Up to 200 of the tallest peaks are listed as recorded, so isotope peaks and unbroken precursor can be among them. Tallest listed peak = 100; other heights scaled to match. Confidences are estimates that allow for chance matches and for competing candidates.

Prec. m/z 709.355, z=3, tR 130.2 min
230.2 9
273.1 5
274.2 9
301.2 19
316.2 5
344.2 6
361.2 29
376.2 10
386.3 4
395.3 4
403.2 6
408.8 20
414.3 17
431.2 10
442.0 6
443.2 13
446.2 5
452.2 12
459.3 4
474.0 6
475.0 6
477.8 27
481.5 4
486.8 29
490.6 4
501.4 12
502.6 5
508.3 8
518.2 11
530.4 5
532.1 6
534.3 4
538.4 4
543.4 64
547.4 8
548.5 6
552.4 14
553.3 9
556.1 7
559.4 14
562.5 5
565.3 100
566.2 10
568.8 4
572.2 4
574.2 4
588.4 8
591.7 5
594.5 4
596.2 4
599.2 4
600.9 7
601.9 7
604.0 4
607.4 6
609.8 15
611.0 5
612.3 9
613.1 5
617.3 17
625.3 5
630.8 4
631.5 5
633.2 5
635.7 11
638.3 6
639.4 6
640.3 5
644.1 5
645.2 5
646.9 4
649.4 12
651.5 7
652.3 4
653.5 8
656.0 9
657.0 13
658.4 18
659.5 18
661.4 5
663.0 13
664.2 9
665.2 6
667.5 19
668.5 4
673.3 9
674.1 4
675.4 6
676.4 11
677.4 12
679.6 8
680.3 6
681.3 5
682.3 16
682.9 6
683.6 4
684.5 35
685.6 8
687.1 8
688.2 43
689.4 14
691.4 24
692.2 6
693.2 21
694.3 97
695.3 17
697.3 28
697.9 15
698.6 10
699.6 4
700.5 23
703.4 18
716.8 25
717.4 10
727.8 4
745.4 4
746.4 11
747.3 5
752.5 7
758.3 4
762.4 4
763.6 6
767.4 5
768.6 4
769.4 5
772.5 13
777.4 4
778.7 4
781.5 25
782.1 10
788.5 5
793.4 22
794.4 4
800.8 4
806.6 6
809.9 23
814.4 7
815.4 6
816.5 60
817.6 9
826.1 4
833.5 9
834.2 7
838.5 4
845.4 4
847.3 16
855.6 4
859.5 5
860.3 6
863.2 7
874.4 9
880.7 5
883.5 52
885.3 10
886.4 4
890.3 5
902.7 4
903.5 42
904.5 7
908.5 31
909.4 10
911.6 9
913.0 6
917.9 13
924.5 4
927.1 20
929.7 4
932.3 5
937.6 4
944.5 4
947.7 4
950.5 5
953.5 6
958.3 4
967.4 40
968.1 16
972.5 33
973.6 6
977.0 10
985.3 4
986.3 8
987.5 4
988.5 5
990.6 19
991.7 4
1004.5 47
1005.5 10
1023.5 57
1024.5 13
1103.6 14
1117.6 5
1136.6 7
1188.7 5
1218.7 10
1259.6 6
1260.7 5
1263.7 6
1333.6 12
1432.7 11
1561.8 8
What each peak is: 274.2: y2 | 301.2: b1 | 361.2: y3 | 501.4: b3 | 502.6: b3 iso1 | 508.3: y4 | 543.4: b9-H2O^2+ | 552.4: b9^2+ | 565.3: y5 | 566.2: y5 iso1 | 568.8: y10^2+ | 588.4: b4 | 609.8: b10^2+ | 612.3: y11^2+ | 656.0: y12^2+ | 658.4: b11-H2O^2+ | 667.5: b11^2+ | 676.4: y6-H2O | 694.3: y6 | 695.3: y6 iso1 | 703.4: b5 | 772.5: b13-H2O^2+ | 781.5: b13^2+ | 793.4: y7 | 794.4: y7 iso1 | 809.9: b14^2+ | 816.5: b6 | 817.6: b6 iso1 | 874.4: b15-H2O^2+ | 883.5: b15^2+ | 903.5: b7 | 908.5: y8 | 909.4: y8 iso1 | 917.9: b16-H2O^2+ | 927.1: b16^2+ | 967.4: b17-H2O^2+ | 972.5: b8-H2O | 973.6: b8-H2O iso1 | 990.6: b8 | 991.7: b8 iso1 | 1023.5: y9 | 1024.5: y9 iso1 | 1103.6: b9 | 1136.6: y10 | 1218.7: b10 | 1333.6: b11 | 1432.7: b12 | 1561.8: b13
Proposed peptides:
* (+229.16)-ASLSDLSSLDDVEGM(+15.99)SVR (almost certain)
Monoisotopic mass: 2125.0412 Da
Explained intensity: 46%
Backbone bonds with an ion: 15 of 17
Protein match: E3 ubiquitin-protein ligase RNF34 (RNF34, Q969K3)
Position in protein: 253-270
Measured neutral mass: 2125.043 Da
Order taken from the database: S2-L3, V17-R18

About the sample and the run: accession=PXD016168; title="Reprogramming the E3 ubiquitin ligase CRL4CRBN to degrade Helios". Taxon: Homo sapiens. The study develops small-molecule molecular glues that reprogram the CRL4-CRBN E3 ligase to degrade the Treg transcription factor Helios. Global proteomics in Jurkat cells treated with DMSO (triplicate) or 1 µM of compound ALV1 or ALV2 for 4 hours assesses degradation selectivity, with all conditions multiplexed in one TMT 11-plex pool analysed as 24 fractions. Protease: trypsin. Acquisition: CID on Orbitrap Fusion Lumos. Fragment masses are of low resolution, good to about 0.5 m/z.